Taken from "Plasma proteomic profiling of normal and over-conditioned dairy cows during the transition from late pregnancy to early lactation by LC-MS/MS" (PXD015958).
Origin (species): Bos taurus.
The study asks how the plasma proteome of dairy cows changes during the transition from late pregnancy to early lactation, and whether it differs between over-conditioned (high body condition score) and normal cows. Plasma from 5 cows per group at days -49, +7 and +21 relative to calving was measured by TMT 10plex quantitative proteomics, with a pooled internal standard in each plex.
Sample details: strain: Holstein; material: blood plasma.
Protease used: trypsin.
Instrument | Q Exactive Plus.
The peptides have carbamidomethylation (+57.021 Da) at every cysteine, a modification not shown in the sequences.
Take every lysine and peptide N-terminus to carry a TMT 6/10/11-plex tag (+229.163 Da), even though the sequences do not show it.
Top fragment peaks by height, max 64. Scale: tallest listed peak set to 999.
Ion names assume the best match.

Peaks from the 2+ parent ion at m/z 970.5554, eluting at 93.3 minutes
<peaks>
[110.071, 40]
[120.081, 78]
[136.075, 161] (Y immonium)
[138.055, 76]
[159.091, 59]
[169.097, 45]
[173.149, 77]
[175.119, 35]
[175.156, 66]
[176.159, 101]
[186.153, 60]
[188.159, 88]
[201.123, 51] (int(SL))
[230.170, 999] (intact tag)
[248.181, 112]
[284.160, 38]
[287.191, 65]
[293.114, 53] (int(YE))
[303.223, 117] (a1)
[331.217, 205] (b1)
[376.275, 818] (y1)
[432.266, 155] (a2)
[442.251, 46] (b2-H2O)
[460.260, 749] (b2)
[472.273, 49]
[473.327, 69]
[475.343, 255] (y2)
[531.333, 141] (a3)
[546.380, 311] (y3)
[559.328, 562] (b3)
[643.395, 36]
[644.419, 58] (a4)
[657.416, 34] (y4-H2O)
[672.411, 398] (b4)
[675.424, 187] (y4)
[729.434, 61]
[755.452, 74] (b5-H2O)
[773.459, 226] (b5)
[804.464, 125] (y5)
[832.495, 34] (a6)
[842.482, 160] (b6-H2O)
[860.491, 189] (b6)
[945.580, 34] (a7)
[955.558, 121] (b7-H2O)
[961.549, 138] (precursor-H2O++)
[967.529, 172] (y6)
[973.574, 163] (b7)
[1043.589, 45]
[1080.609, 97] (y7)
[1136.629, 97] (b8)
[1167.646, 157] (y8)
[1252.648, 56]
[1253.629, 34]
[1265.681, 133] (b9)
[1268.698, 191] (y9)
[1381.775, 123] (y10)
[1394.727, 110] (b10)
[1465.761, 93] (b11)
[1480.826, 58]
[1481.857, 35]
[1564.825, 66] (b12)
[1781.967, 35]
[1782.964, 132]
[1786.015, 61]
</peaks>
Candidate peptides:
1. TEVLTSLYEEAVK, probability 99%
Mods: only the fixed ones
Calculated monoisotopic mass: 1939.0920 Da
Precursor mass error: +2.2 ppm
Explained intensity: 83%
Bond coverage: 12 of 12
Source protein: Alpha-2-macroglobulin (A2M, Q7SIH1)
Observed mass: 1939.096 Da
Order not shown by the fragments: none